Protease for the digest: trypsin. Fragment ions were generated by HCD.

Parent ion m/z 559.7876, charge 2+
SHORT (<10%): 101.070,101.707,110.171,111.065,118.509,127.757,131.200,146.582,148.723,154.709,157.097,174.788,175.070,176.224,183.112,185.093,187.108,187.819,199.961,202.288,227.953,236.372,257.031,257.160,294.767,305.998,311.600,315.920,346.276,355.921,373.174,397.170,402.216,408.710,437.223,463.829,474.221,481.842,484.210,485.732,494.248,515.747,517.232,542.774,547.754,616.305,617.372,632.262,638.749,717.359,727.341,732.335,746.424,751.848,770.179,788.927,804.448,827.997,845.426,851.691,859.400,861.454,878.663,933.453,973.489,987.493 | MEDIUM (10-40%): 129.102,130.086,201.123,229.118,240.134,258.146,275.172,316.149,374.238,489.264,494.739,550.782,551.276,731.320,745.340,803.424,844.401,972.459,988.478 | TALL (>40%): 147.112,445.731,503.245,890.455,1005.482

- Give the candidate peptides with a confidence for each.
  LN[+0.9840]SGEKDVQK [99%]

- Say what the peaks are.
  101.07  Imm-Q
129.10  y1-H2O
130.09  y1-NH3
147.11  y1
201.12  a2
229.12  b2
257.16  y2-H2O
258.15  y2-NH3
275.17  y2
316.15  b3
373.17  b4
374.24  y3
402.22  y7²⁺
437.22  y8-NH3²⁺
445.73  y8²⁺
489.26  y4
503.25  y9²⁺
550.78  precursor-H2O²⁺
551.28  precursor-NH3²⁺
745.34  b7
803.42  y7
844.40  b8
890.46  y8
972.46  b9
1005.48  y9

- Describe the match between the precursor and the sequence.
  Compared with the calculated m/z (559.7880), the error amounts to -0.8 ppm.